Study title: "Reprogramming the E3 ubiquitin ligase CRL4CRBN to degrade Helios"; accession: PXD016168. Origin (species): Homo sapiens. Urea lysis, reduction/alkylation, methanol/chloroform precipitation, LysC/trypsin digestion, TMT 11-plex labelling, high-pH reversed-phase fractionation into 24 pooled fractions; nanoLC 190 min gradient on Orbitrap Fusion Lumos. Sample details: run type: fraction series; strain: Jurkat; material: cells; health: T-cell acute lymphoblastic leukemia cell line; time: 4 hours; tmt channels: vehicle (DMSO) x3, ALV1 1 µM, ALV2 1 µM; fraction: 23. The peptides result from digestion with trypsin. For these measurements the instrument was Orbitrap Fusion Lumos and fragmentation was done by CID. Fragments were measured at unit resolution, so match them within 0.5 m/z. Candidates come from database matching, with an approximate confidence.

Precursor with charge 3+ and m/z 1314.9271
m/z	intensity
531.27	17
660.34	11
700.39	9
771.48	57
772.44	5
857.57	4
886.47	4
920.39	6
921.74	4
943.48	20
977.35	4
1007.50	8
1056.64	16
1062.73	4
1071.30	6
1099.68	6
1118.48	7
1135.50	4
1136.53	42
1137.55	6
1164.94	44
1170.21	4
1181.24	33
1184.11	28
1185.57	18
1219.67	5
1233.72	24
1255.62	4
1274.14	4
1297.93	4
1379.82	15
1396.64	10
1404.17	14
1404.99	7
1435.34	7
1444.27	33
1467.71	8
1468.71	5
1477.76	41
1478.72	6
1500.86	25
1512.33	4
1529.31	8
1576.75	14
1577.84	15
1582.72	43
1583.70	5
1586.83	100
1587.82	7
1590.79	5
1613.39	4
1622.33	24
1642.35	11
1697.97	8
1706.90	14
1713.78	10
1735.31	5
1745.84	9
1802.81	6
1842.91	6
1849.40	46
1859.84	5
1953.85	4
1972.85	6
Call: (+229.16)-GEDEPYSEPYADYGGLQEHVYEEIGDAPELDAR, almost certain, 99%
Elemental formula: C170[13C]4H249N40[15N]O64 | Matched intensity: 89% | Bond coverage: 25 of 32 | Source protein: Amyloid-beta A4 precursor protein-binding family A member 1 (APBA1, Q02410) | Residues whose order the peaks leave open: E2-D3, P5-Y6, P9-Y10, Y21-E22, P28-E29, L30-D31, A32-R33
Annotation: 531.27 = b3 | 660.34 = b4 | 700.39 = y6 | 771.48 = y7 | 772.44 = y7 isotope | 857.57 = y15++ | 886.47 = y8 | 920.39 = b6 | 943.48 = y9 | 1007.50 = b7 | 1056.64 = y10 | 1071.30 = y19++ | 1099.68 = y20++ | 1118.48 = b8-H2O | 1136.53 = b8 | 1137.55 = b8 isotope | 1181.24 = y21++ | 1184.11 = b19++ | 1185.57 = y11 | 1219.67 = y32+++ | 1233.72 = b20++ or b9 | 1274.14 = y23++ | 1379.82 = b22++ | 1396.64 = b10 | 1404.17 = y25++ | 1435.34 = b23-H2O++ | 1444.27 = b23++ | 1467.71 = b11 | 1477.76 = y13 | 1478.72 = y13 isotope | 1500.86 = b24++ | 1512.33 = y27++ | 1529.31 = b25++ | 1576.75 = y14 | 1577.84 = b26-H2O++ | 1582.72 = b12 | 1583.70 = b12 isotope | 1586.83 = b26++ | 1613.39 = b27-H2O++ | 1622.33 = b27++ | 1642.35 = y29++ | 1697.97 = y30-H2O++ | 1706.90 = y30++ | 1713.78 = y15 | 1735.31 = b29++ | 1745.84 = b13 | 1802.81 = b14 | 1842.91 = y16 | 1849.40 = b31++ | 1859.84 = b15 | 1972.85 = b16